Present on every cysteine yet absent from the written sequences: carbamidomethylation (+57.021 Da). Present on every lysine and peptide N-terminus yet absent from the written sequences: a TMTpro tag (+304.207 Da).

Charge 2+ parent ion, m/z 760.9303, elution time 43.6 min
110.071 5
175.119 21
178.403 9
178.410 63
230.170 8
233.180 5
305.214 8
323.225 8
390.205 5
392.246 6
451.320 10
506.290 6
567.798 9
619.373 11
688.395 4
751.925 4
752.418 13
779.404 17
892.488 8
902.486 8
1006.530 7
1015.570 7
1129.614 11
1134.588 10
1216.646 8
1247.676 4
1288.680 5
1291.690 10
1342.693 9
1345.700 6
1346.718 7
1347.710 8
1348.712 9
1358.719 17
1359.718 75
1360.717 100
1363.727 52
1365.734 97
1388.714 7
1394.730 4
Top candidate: SNLCINQLVR
Chance of being right: 99%
PTMs: only the fixed ones | Calculated mass: 1519.8465 Da | From protein: Isovaleryl-CoA dehydrogenase, mitochondrial (IVD, P26440) | Peptide ends: one end was not made by the enzyme | Residues the ladder does not order: none
Matched peaks: 175.119: y1 | 779.404: b4 | 752.418: p-NH3^2 | 619.373: b3 | 1129.614: y9 | 1134.588: b7 | 892.488: b5 | 305.214: whole tag | 902.486: y7 | 1015.570: y8 | 1006.530: b6 | 506.290: b2 | 392.246: b1 | 751.925: p-H2O^2 | 1247.676: b8

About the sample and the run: Taxon: Homo sapiens. Recorded for this sample: strain: HCT116; material: cell lysate; extract: soluble fraction after 48-58 °C heat gradient; multiplexed treatments: water control, O-acetyl-ADP-ribose, ADP-ribose, nicotinamide, NAD, AMP (1 mM each). Proteolytic enzyme: trypsin. The spectra come from Orbitrap Fusion Lumos, and fragmentation was by HCD.